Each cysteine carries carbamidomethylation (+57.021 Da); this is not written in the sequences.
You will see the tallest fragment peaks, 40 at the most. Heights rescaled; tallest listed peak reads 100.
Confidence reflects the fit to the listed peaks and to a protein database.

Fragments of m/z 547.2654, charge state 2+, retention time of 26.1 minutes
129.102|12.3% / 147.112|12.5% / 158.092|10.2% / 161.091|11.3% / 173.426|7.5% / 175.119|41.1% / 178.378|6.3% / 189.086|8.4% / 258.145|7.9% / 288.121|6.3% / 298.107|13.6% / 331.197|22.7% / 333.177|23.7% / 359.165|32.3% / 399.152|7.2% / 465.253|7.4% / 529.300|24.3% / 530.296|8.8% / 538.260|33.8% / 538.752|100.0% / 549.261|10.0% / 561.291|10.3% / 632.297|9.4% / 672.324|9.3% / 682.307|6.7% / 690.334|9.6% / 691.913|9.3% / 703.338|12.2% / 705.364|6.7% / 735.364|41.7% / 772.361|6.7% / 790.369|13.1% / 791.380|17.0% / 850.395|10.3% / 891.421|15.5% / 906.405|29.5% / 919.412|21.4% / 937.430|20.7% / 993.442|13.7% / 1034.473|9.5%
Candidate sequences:
- RSDSVSASER, very strong
Elemental formula: C41H72N16O19
Theoretical neutral mass: 1092.5160 Da
Order taken from the database: S4-V5
Interpreted peaks:
p-17^2	538.752
y7	735.364
y1	175.119
p-18^2	538.260
b3	359.165
b9	919.412
y9	937.430
a9	891.421
b8	790.369
b7	703.338
y8	850.395
y1-17	158.092
y5	549.261
b6	632.297
internal VSA	258.145
b8-18	772.361
internal ASE	288.121
Likely co-fragmented peptide: TSDTETEPSK/2 at m/z 547.75, with y1 147.112, b2 189.086, y3 331.197, y5 561.291, y6 690.334, y7 791.380, y8 906.405, y9 993.442

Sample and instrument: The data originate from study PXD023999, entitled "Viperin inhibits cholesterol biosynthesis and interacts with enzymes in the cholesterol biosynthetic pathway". Material from Homo sapiens was analysed. Experimental condition: strain: HEK293T; material: cells; genotype: 3x-FLAG empty vector; treatment: anti-FLAG pull-down; extract: anti-FLAG immunoprecipitation. The proteins were cleaved with trypsin. MS/MS on Orbitrap Fusion, fragmentation by HCD.